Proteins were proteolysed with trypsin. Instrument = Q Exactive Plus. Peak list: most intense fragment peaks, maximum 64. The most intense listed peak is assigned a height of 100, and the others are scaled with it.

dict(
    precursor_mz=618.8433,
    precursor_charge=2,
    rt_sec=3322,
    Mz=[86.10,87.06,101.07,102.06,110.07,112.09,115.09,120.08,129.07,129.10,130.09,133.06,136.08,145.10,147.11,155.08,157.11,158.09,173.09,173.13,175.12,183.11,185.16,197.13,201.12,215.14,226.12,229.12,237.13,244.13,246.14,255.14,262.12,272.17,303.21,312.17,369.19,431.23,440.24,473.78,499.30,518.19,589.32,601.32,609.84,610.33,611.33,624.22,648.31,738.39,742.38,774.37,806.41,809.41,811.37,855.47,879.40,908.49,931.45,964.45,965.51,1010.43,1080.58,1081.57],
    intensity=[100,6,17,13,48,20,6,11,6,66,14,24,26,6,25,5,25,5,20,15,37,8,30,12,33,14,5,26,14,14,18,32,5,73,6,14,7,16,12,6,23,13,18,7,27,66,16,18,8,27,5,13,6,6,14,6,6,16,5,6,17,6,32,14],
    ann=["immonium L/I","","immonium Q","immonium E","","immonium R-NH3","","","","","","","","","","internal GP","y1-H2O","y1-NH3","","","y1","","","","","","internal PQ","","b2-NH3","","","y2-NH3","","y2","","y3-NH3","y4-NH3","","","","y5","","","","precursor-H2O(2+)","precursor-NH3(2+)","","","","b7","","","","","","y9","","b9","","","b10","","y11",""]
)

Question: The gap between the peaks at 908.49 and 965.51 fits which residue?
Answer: It works out to 57.02, which fits glycine (G) (residue mass 57.02).

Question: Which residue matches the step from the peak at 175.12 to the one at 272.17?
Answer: Here the gap is 97.05, a match for proline (P) with its residue mass of 97.05.

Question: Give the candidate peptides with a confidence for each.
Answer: RPQIGGELGGPR
Probability correct: 99%
Next best: none

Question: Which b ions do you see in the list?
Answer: b7, b9 and b10.

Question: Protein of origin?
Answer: Sodium/calcium exchanger 2 (Slc8a2, Q8K596), residues 878 to 889 (not unique: other genes encoding it, 1).

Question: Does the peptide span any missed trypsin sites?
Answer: The peptide contains none.